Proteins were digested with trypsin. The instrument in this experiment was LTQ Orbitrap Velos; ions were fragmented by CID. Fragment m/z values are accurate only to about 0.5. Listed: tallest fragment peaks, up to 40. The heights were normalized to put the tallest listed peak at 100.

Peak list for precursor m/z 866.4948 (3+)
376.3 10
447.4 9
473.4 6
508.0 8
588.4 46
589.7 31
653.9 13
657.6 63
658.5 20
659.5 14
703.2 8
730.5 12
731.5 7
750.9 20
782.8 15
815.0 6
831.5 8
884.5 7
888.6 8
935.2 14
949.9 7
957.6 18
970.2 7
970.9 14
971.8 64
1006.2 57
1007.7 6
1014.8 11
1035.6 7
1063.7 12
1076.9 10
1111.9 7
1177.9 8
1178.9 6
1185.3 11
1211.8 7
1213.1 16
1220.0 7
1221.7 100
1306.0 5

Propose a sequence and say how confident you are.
{"(+229.16)-GWDAATGFGTVQYK(+229.16)PLAK(+229.16)": "99%"}

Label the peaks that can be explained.
| m/z | ion |
|---|---|
| 376.3 | y1 |
| 447.4 | y2 |
| 473.4 | b2 |
| 508.0 | y5 2+ |
| 588.4 | b3 |
| 589.7 | y6 2+ |
| 657.6 | y4 |
| 658.5 | y4 isotope |
| 730.5 | b5 |
| 731.5 | b5 isotope |
| 831.5 | b6 |
| 884.5 | y12 2+ |
| 888.6 | b7 |
| 970.2 | y14 2+ |
| 1007.7 | a8 |
| 1014.8 | y5 |
| 1035.6 | b8 |
| 1111.9 | b17 2+ |
| 1177.9 | y6 |
| 1178.9 | y6 isotope |
| 1306.0 | y7 |

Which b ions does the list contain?
b2, b3, b5, b6, b7, b8 and b17.

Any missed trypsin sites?
Zero missed sites.

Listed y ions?
y1, y2, y4, y5, y6, y7, y12 and y14.